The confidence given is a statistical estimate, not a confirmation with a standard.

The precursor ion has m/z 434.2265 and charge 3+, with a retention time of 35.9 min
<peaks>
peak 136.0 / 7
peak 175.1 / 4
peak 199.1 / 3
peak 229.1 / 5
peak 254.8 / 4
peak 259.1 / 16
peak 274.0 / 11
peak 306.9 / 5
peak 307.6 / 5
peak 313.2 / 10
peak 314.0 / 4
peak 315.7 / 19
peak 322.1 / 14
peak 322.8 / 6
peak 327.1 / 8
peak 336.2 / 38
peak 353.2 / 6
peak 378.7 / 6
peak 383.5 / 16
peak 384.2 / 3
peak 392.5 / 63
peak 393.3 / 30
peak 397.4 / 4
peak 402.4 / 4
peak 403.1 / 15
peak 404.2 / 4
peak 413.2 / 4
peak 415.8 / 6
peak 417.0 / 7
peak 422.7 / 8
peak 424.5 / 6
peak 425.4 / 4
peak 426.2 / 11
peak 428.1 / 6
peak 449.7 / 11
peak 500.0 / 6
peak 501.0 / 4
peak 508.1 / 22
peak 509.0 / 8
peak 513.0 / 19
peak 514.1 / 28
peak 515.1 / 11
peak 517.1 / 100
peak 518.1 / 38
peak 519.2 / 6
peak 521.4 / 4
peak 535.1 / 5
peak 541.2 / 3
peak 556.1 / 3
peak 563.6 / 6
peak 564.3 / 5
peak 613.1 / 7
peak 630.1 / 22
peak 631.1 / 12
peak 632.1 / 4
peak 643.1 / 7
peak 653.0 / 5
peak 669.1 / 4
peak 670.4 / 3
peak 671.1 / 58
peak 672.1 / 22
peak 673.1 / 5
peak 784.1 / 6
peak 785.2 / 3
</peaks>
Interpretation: HLQEYLNEVR
Confidence: 99%
Lower-ranked matches: none found
Formula: C57H89N17O18; Monoisotopic mass: 1299.6571 Da; Mass error: +0.4 ppm; Explained intensity: 65%; Bonds covered: 6 of 9; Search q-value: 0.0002
Matched peaks: 517.1 [y4], 392.5 [b6++], 671.1 [b5], 518.1 [y4 13C], 336.2 [b5++], 514.1 [b8++], 672.1 [b5 13C], 508.1 [b4], 630.1 [y5], 315.7 [y5++], 259.1 [y4++], 383.5 [b6-H2O++], 403.1 [y3], 631.1 [y5 13C], 274.0 [y2], 449.7 [b7++], 509.0 [b4 13C], 136.0 [immonium Y], 500.0 [y4-NH3], 175.1 [y1], 404.2 [y3 13C]

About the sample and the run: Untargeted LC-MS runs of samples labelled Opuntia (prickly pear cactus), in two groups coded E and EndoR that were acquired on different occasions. Proteolysis was carried out with trypsin. The spectra were recorded with CID fragmentation. Expect fragment mass errors of up to 0.5 m/z.